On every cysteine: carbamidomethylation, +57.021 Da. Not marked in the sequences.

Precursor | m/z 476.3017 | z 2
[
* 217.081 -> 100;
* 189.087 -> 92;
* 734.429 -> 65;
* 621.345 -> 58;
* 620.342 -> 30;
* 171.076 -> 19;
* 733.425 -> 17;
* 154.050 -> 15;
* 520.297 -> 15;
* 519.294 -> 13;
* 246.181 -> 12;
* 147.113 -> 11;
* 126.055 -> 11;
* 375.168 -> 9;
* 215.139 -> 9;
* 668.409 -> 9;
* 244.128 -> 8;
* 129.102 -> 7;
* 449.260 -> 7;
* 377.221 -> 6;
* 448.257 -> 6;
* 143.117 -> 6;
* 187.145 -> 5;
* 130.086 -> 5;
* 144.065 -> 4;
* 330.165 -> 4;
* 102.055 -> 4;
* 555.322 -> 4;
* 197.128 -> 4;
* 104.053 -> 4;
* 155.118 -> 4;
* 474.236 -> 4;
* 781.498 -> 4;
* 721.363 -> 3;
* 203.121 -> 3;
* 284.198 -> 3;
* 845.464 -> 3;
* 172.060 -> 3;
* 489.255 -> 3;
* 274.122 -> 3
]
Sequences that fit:
* GLIIIHTGK, 90%
Modified residues: none
Molecular formula: C44H78N12O11
Calculated monoisotopic mass: 950.5913 Da
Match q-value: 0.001
From protein: Corrinoid adenosyltransferase (cobO, Q1MFF5)
Protein's organism: Rhizobium johnstonii
Order not fixed by the main ion series: G1-L2, I5-G8
Peak identities: 147.113 y1, 555.322 y5, 668.409 y6, 781.498 y7, 284.198 b3, 129.102 y1-H2O, 130.086 y1-NH3, 143.117 a2
Probable second peptide in the scan: SEITAAMVK (2+), giving 217.081 b2, 246.181 y2, 330.165 b3, 377.221 y3, 448.257 y4, 519.294 y5, 620.342 y6, 733.425 y7

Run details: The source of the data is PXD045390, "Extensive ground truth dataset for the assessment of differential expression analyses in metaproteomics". Enzymatic digestion was performed using trypsin. Spectra were acquired by HCD fragmentation; the instrument was Orbitrap Exploris 480.